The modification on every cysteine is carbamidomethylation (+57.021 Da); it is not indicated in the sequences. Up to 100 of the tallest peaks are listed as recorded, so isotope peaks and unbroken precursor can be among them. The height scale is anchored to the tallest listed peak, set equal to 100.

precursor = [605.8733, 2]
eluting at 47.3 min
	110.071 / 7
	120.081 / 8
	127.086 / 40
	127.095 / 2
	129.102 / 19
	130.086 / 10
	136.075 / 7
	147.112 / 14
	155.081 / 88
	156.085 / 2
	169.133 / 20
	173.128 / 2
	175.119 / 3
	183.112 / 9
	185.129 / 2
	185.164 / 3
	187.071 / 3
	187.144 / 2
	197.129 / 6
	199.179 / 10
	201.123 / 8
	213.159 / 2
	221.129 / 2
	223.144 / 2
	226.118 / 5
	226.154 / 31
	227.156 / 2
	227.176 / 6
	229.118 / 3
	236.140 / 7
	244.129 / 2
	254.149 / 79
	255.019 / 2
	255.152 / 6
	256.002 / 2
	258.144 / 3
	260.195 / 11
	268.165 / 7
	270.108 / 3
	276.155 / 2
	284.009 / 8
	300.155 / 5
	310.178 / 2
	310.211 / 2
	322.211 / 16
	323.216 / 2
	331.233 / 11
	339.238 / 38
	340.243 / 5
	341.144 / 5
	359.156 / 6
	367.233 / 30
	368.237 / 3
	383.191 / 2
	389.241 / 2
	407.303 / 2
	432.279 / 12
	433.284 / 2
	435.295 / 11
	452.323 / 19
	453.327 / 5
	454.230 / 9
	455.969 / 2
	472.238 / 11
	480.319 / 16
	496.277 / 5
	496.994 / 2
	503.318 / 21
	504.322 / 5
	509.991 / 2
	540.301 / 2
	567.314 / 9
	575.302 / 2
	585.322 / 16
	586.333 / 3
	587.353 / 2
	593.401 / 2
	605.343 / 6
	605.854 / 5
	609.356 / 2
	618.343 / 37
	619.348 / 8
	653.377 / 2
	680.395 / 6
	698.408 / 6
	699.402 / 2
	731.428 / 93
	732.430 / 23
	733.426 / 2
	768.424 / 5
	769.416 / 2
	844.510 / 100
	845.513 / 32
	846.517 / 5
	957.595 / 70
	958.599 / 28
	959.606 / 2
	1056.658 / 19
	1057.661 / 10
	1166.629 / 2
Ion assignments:
a2+	127.086
y1-H2O+	129.102
y1-NH3+	130.086
y1+	147.112
b2+	155.081
b2+ M+1	156.085
int PV-CO	169.133
int AL	185.129
int VL-CO	185.164
int DA	187.071
int PV	197.129
int LL-CO	199.179
int LD-CO	201.123
int VL	213.159
int ATA-H2O	226.118
a3+	226.154
a3+ M+1	227.156
int LL	227.176
int LD	229.118
b3-H2O+	236.140
int ATA	244.129
b3+	254.149
b3+ M+1	255.152
y2+	260.195
int LDA	300.155
int PVL	310.211
y3+	331.233
a4+	339.238
a4+ M+1	340.243
int DATA	359.156
b4+	367.233
b4+ M+1	368.237
y4+	432.279
y4+ M+1	433.284
a5+	452.323
a5+ M+1	453.327
b5+	480.319
y5+	503.318
y5+ M+1	504.322
b6+	593.401
y6+	618.343
y6+ M+1	619.348
y7+	731.428
y7+ M+1	732.430
y7+ M+2	733.426
y8+	844.510
y8+ M+1	845.513
y8+ M+2	846.517
y9+	957.595
y9+ M+1	958.599
y9+ M+2	959.606
y10+	1056.658
y10+ M+1	1057.661
Proposed peptide: GPVLLLDATALK
P(correct): 0.99
Mods: none
Calculated monoisotopic mass: 1209.7333 Da
Protein match: Interferon-related developmental regulator 2 (IFRD2, Q12894)
Protein's organism: Homo sapiens
Residues whose order the peaks leave open: G1-P2

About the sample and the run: The sample analysed here came from Homo sapiens. The spectra were recorded with HCD fragmentation.